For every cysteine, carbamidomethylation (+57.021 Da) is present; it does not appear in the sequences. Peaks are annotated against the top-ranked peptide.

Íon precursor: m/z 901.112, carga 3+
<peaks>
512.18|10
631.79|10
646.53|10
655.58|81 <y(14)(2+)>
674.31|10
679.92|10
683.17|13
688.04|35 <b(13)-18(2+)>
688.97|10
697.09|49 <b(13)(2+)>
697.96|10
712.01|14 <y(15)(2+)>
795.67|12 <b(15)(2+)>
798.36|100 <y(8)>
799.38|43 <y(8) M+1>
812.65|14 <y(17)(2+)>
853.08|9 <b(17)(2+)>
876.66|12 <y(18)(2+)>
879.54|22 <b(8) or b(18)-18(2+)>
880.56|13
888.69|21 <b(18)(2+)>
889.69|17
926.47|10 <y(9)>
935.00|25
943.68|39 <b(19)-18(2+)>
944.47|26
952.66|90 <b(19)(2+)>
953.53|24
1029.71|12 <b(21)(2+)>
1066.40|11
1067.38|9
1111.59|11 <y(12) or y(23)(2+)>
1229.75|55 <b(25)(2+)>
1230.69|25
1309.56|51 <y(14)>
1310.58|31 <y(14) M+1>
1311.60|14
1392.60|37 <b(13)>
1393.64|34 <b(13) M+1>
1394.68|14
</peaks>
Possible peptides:
- LHNDQLGTAQSNLPTGGAQPGPSTDPK (0.90)
PTMs: none; Calculated mass: 2700.3103 Da; Measured neutral mass: 2700.314 Da

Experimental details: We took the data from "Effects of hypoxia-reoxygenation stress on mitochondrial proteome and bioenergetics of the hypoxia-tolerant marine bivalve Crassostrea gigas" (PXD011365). The sample originates from Magallana gigas. Sample details: material: gill mitochondria; extract: phosphoprotein-enriched mitochondrial proteins. Proteins were proteolysed with trypsin. MS2 resolution: low (0.5 m/z tolerance).